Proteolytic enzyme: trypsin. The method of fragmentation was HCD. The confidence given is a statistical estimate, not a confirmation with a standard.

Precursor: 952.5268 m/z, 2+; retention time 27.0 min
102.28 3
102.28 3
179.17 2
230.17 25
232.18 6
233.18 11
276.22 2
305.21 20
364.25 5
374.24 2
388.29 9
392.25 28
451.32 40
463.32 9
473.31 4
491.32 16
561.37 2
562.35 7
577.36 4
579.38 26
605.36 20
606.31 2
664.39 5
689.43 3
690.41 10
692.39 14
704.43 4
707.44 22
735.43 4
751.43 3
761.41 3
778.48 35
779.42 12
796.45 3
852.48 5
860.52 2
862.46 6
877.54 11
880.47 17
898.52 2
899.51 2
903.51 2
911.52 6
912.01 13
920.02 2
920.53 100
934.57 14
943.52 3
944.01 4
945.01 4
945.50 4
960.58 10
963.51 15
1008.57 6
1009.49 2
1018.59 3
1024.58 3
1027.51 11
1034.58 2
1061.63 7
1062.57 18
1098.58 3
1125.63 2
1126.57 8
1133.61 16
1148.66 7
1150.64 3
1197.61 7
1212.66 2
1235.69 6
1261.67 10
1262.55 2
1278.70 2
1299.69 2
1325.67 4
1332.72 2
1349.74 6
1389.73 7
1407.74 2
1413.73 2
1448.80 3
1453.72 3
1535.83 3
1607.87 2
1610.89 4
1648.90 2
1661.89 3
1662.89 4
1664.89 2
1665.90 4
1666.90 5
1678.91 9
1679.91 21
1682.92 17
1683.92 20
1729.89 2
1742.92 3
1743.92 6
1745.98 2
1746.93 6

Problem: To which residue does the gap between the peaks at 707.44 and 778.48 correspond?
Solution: Taking the difference yields 71.04, in agreement with alanine (A), residue mass 71.04.

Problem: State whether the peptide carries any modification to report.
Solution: Yes, modified as follows: a TMTpro tag on the N-terminus, oxidation on M7 and a TMTpro tag on K12.

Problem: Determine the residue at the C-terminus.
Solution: K, lysine.

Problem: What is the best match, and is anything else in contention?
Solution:
1. [+304.2071]-SVNSSTM[+15.9949]VAQQK[+304.2071]: 0.99

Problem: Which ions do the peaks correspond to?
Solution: 305.21 cleaved tag, 364.25 a1, 392.25 b1, 451.32 y1, 463.32 a2, 473.31 b2-H2O, 491.32 b2, 561.37 y2-H2O, 562.35 y2-NH3, 577.36 a3, 579.38 y2, 605.36 b3, 664.39 a4, 689.43 y3-H2O, 690.41 y3-NH3, 692.39 b4, 707.44 y3, 751.43 a5, 761.41 b5-H2O, 778.48 y4, 779.42 b5, 852.48 a6, 860.52 y5-NH3, 862.46 b6-H2O, 877.54 y5, 880.47 b6, 920.53 p-CH4SO^2+, 943.52 p-H2O^2+, 944.01 p-NH3^2+, 960.58 y6-CH4SO, 963.51 b7-CH4SO, 1009.49 b7-H2O, 1024.58 y6, 1027.51 b7, 1061.63 y7-CH4SO, 1062.57 b8-CH4SO, 1098.58 a8, 1125.63 y7, 1126.57 b8, 1133.61 b9-CH4SO, 1148.66 y8-CH4SO, 1197.61 b9, 1212.66 y8, 1235.69 y9-CH4SO, 1261.67 b10-CH4SO, 1299.69 y9, 1325.67 b10, 1349.74 y10-CH4SO, 1389.73 b11-CH4SO, 1413.73 y10, 1448.80 y11-CH4SO, 1453.72 b11